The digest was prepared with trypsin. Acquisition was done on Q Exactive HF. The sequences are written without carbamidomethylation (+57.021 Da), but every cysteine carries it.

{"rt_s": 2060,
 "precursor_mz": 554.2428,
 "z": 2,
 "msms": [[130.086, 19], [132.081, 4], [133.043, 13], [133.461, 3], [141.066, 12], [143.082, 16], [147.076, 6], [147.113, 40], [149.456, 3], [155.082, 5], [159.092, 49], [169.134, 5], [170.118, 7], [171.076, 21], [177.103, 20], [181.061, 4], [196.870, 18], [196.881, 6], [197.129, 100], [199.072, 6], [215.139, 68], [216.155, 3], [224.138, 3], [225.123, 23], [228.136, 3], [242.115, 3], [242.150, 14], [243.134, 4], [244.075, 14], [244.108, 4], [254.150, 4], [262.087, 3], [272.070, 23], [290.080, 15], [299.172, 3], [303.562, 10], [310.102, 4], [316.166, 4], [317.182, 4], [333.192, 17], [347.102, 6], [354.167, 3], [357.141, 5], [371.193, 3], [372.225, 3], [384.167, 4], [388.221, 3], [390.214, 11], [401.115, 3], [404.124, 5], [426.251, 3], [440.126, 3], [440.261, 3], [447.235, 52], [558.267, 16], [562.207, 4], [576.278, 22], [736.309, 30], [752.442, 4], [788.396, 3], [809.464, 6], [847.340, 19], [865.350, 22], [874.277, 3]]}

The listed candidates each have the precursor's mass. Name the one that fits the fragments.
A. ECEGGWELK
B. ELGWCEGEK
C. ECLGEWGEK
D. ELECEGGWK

D, sequence ELECEGGWK. Totals of matched b and y ions: 2 for A, 3 for B, 2 for C and 8 for D.

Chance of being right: 99%
Marked peaks: 215.14 -> a2; 447.24 -> y4; 159.09 -> imm. W; 147.11 -> y1; 736.31 -> y6; 225.12 -> b2-H2O; 272.07 -> int. EC-H2O; 865.35 -> y7; 576.28 -> y5; 130.09 -> y1-NH3; 847.34 -> y7-H2O; 333.19 -> y2; 558.27 -> y5-H2O; 290.08 -> int. EC; 133.04 -> imm. C(cam); 390.21 -> y3; 347.10 -> int. CEG; 404.12 -> int. CEGG; 243.13 -> b2; 244.11 -> int. GW; 316.17 -> y2-NH3; 262.09 -> int. EC-CO; 354.17 -> b3-H2O